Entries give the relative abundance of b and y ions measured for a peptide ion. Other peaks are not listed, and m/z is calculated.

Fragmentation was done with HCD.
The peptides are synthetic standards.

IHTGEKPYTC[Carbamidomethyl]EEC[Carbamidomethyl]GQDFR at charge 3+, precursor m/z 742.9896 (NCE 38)
175.119;2866 y1
251.150;6430 b2
283.140;437 y4 2+
322.187;9999 y2
352.198;687 b3
437.214;752 y3
538.262;433 b5
622.294;1584 y5
782.325;2468 y6
911.368;1704 y7
1040.410;1155 y8
1200.441;1098 y9
1301.489;1554 y10
1464.552;881 y11
1561.605;1908 y12

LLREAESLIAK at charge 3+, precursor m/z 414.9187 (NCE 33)
147.113;5976 y1
218.150;9999 y2
227.175;818 b2
256.663;199 b4 2+
292.182;193 b5 2+
331.234;4602 y3
356.703;157 b6 2+
383.277;909 b3
400.219;244 b7 2+
444.318;1283 y4
508.790;1896 y9 2+
512.319;1599 b4
531.350;3061 y5
565.332;5605 y10 2+
583.356;3593 b5
660.393;637 y6
712.399;3093 b6
731.430;204 y7
799.431;7372 b7
860.472;211 y8
912.515;3012 b8

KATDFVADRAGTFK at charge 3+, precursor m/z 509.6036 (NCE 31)
147.113;2766 y1
200.139;787 b2
294.181;1008 y2
301.187;193 b3
331.679;68 b6 2+
340.198;962 y6 2+
395.229;185 y3
397.711;71 y7 2+
416.214;687 b4
424.711;65 b8 2+
433.230;574 y8 2+
452.250;295 y4
482.764;868 y9 2+
502.762;102 b9 2+
523.287;310 y5
538.280;103 b10 2+
556.298;3674 y10 2+
563.282;718 b5
566.791;217 b11 2+
613.812;1620 y11 2+
617.315;1299 b12 2+
662.351;539 b6
664.336;6874 y12 2+
679.389;564 y6
690.849;2286 b13 2+
699.854;9999 y13 2+
794.416;523 y7
848.415;547 b8
865.453;2146 y8
964.521;854 y9
1111.589;309 y10
1226.616;304 y11
1233.622;63 b12

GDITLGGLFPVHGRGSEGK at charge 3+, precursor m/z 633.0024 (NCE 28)
147.113;506 y1
204.134;157 y2
286.140;316 b3
387.187;742 b4
500.271;157 b5
512.270;725 y10 2+
585.804;596 y11 2+
632.838;2961 b13 2+
633.331;9999 y6
642.346;792 y12 2+
670.857;551 y13 2+
690.353;1904 y7
699.368;3396 y14 2+
755.910;1687 y15 2+
806.434;1501 y16 2+
827.412;298 y8
862.976;153 y17 2+
1023.533;343 y10

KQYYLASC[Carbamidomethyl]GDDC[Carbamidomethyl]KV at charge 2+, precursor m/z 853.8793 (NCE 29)
246.181;4527 y2
257.161;2875 b2
406.212;9191 y3
420.224;3600 b3
521.239;2677 y4
583.287;3054 b4
693.287;2406 y6
696.372;4812 b5
767.409;5332 b6
795.340;2828 b13 2+
940.350;8338 y8
1011.387;9999 y9
1124.471;6456 y10
1186.520;1103 b10
1287.534;4135 y11
1301.547;3310 b11
1450.598;3242 y12

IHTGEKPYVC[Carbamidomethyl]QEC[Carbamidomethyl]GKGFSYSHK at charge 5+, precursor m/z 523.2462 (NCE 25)
147.113;767 y1
186.106;307 y3 2+
251.150;5283 b2
267.637;578 y4 2+
284.172;552 y2
311.153;938 y5 2+
352.198;932 b3
371.204;3283 y3
382.208;169 b7 2+
390.850;808 y10 3+
395.862;193 b10 3+
413.198;141 y7 2+
433.864;213 y11 3+
463.740;857 b8 2+
476.551;191 y12 3+
477.246;449 y8 2+
481.563;548 b12 3+
505.756;2934 y9 2+
513.274;3596 b9 2+
529.894;1099 y13 3+
534.267;1799 y4
538.262;1012 b5
562.917;226 y14 3+
585.772;9999 y10 2+
593.290;3142 b10 2+
615.619;671 b16 3+
617.271;649 y15 3+
621.299;2088 y5
649.622;1332 y16 3+
650.293;4914 y11 2+
657.319;2046 b11 2+
664.642;1009 b17 3+
666.357;646 b6
692.321;245 y17 3+
693.652;622 b18 3+
714.322;1600 y12 2+
721.840;781 b12 2+
754.342;447 y19 3+
794.338;1073 y13 2+
825.389;665 y7
973.930;277 y16 2+

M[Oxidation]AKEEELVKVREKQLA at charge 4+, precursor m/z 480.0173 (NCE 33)
203.139;3327 y2
219.080;934 b2
303.134;382 b5 2+
331.198;408 y3
347.175;424 b3
357.561;757 y9 3+
367.655;1236 b6 2+
395.256;2378 y10 3+
422.256;1426 y7 2+
424.197;279 b7 2+
438.270;777 y11 3+
476.217;837 b4
481.284;265 y12 3+
486.303;8319 y8 2+
524.298;1615 y13 3+
529.624;835 b13 3+
535.838;9999 y9 2+
566.996;2047 y14 3+
572.310;2154 b14 3+
588.335;1202 y5
590.676;1813 y15 3+
592.380;4445 y10 2+
605.260;2029 b5
610.005;1213 b15 3+
656.901;1559 y11 2+
734.303;2912 b6
744.436;496 y6
785.944;1388 y13 2+
793.932;306 b13 2+
843.505;923 y7
847.387;908 b7
971.600;678 y8
1070.668;139 y9